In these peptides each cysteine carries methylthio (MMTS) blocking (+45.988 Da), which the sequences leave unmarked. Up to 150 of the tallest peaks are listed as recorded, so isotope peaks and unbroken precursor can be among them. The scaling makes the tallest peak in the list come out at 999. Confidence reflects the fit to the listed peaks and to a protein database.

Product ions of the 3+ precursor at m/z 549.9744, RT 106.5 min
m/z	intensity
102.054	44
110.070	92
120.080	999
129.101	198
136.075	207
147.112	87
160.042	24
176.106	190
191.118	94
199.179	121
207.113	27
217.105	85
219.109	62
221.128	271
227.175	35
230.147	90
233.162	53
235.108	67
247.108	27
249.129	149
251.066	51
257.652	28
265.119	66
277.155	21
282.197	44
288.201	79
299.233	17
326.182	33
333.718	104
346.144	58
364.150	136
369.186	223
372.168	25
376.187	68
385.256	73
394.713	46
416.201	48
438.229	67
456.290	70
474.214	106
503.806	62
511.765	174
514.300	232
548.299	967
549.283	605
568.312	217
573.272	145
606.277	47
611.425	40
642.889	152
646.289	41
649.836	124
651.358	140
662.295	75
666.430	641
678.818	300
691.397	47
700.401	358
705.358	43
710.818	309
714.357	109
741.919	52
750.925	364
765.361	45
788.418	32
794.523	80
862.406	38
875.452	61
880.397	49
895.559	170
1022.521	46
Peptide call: FTDFLQ[Deamidated]TKPLAPIR
Confidence in the match: 95%
Calculated monoisotopic mass: 1646.9032 Da
Precursor error: -1.1 ppm
Intensity explained: 36%
Cleavages seen: 8 of 13
Measured neutral mass: 1646.901 Da
Order not fixed by the main ion series: F4-T7, P9-L10, I13-R14
Fragment matches: imm(F) at 120.080, y(6) at 666.430, y(13)++ at 750.925, y(12)++ at 700.401, a(2) at 221.128, y(11)++ at 642.889, b(3) at 364.150, y(6)++ at 333.718, y(7) at 794.523, y(2) at 288.201, y(3) at 385.256, y(4) at 456.290, DFL internal at 376.187, y(9)-H2O++ at 503.806, b(3)-H2O at 346.144, y(13)-H2O++ at 741.919, y(12)-H2O++ at 691.397

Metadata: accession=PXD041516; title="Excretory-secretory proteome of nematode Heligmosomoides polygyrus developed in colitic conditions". The sample was sourced from Heligmosomoides polygyrus bakeri. Experimental condition: material: excretory-secretory products; time: L4 stage (6 days post infection). For digestion, trypsin was used. Spectra from LTQ Orbitrap Elite.